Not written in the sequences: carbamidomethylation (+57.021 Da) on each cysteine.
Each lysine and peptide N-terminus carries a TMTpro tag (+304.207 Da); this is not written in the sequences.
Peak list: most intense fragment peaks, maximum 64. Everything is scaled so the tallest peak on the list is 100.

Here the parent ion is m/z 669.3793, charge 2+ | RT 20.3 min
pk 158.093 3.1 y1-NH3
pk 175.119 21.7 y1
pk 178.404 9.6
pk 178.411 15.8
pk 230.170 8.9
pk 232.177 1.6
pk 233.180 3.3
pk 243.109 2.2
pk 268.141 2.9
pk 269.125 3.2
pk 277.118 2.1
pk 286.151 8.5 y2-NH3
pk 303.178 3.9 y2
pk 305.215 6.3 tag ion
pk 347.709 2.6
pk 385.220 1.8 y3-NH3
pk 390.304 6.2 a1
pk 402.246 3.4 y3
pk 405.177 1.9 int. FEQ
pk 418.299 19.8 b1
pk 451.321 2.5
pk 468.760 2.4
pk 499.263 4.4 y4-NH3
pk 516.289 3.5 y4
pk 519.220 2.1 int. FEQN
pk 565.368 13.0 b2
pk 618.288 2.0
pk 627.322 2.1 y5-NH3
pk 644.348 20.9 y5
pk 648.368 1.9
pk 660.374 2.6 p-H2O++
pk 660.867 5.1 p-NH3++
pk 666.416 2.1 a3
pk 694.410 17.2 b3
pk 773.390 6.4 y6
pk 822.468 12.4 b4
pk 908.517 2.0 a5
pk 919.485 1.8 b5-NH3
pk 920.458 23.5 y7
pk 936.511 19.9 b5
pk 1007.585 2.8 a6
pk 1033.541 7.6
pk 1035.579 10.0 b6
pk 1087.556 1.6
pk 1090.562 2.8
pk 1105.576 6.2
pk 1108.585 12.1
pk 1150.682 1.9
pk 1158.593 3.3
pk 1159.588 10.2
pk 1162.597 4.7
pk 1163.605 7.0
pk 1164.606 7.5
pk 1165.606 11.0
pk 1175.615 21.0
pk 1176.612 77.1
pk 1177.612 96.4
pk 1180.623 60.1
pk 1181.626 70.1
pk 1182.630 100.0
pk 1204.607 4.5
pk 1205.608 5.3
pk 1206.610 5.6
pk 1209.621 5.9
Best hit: LFEQNVQR, 99%
Modified residues: only the fixed ones | Chemical formula: C53[13C]7H97N15[15N]2O17 | Theoretical neutral mass: 1336.7424 Da | Error: +1.2 ppm | Bonds covered: 7 of 7 | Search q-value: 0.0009 | Taxon: Homo sapiens | Order not fixed by the main ion series: none

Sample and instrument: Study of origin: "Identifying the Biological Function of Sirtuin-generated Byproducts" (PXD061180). The sample derives from Homo sapiens. Sample conditions: strain: HCT116; material: cell lysate; extract: soluble fraction after 48-58 °C heat gradient; multiplexed treatments: water control, O-acetyl-ADP-ribose, ADP-ribose, nicotinamide, NAD, AMP (1 mM each). The digest was prepared with trypsin. Instrument used: Orbitrap Fusion Lumos. Fragmentation used: HCD.